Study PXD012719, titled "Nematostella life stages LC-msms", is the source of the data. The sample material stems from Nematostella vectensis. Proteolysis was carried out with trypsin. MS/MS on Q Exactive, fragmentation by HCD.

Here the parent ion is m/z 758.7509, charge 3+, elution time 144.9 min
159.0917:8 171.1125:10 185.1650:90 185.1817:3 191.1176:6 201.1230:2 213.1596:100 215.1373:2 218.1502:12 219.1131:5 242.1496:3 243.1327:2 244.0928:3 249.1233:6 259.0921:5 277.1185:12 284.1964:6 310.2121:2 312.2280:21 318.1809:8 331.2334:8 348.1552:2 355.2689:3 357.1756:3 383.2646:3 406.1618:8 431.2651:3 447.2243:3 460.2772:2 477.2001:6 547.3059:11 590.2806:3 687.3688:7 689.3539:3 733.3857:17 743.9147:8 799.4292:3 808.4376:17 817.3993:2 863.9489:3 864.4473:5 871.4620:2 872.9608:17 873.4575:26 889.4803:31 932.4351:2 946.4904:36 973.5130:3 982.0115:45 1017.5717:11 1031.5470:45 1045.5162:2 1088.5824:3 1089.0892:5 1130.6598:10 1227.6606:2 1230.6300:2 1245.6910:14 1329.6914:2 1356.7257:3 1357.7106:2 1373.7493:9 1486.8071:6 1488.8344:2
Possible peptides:
- VLVAFEELQDLKGVWSELAK, 99%
Modified residues: none; Monoisotopic mass: 2273.2307 Da; Cleavages seen: 16 of 19; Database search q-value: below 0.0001; Source protein: Dynein heavy chain, cytoplasmic (NEMVEDRAFT_v1g241316, A7RXA1); Location: 1325-1344; Organism: Nematostella vectensis; Precursor neutral mass: 2273.231 Da; Stretches of unproven order: V1-L2, G13-V14, A19-K20
Annotated peaks: 218.1502 = y2, 331.2334 = y3, 460.2772 = y4, 547.3059 = y5, 733.3857 = y6, 889.4803 = y8, 1017.5717 = y9, 1130.6598 = y10, 1245.6910 = y11, 1373.7493 = y12, 687.3688 = y12^2, 1486.8071 = y13, 743.9147 = y13^2, 808.4376 = y14^2, 872.9608 = y15^2, 946.4904 = y16^2, 982.0115 = y17^2, 1031.5470 = y18^2, 213.1596 = b2, 312.2280 = b3, 383.2646 = b4, 201.1230 = y2-17, 871.4620 = y8-18, 1227.6606 = y11-18, 1356.7257 = y12-17, 799.4292 = y14-18^2, 863.9489 = y15-18^2, 864.4473 = y15-17^2, 185.1650 = a2, 355.2689 = a4, 171.1125 = int. VA, 191.1176 = int. AF-28, 215.1373 = int. EL-28, 219.1131 = int. AF, 242.1496 = int. LQ, 243.1327 = int. EL, 244.0928 = int. QD, 249.1233 = int. FE-28, 259.0921 = int. EE, 277.1185 = int. FE, 284.1964 = int. LVA, 318.1809 = int. VAF, 348.1552 = int. AFE, 357.1756 = int. LQD, 406.1618 = int. FEE, 431.2651 = int. LVAF, 447.2243 = int. VAFE, 477.2001 = int. AFEE, 159.0917 = Imm-W, 873.4575 = y15^2 iso1